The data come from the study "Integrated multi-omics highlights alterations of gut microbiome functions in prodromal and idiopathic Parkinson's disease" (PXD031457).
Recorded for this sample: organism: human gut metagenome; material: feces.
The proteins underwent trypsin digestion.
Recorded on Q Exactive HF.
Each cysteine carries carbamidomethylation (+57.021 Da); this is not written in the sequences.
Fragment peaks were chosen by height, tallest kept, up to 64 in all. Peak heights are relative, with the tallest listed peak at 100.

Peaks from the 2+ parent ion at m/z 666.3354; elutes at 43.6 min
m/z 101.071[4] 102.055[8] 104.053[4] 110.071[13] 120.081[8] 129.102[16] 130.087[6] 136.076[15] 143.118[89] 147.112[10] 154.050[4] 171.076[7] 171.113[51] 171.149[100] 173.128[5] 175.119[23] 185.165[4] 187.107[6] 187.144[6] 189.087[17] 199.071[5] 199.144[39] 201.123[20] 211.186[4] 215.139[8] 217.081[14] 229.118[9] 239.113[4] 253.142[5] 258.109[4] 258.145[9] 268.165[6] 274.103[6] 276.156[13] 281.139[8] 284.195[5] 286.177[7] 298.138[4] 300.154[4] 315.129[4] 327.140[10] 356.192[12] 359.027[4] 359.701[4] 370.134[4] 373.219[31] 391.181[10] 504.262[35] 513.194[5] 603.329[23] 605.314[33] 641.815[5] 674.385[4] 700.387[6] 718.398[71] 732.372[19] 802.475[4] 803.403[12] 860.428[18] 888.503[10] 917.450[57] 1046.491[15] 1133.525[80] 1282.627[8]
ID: VVSEGGAEVMPTR (99%)
Elemental formula: C55H94N16O20S | Monoisotopic mass: 1330.6551 Da | Error: +0.9 ppm | Matched intensity: 55% | Backbone bonds with an ion: 10 of 12 | Residues whose order the peaks leave open: P11-T12
Labelled peaks: 102.055 (imm E), 104.053 (imm M), 171.149 (a(2)), 175.119 (y(1)), 187.107 (int(VS)), 189.087 (int(SE-CO)), 199.071 (int(SE-H2O)), 199.144 (b(2)), 201.123 (int(EV-CO)), 217.081 (int(SE)), 229.118 (int(EV)), 258.109 (int(GAE)), 268.165 (b(3)-H2O), 274.103 (int(SEG)), 286.177 (b(3)), 300.154 (int(AEV)), 315.129 (int(EGGA)), 356.192 (y(3)-NH3), 373.219 (y(3)), 504.262 (y(4)), 603.329 (y(5)), 732.372 (y(6)), 803.403 (y(7)), 860.428 (y(8)), 917.450 (y(9)), 1046.491 (y(10)), 1133.525 (y(11))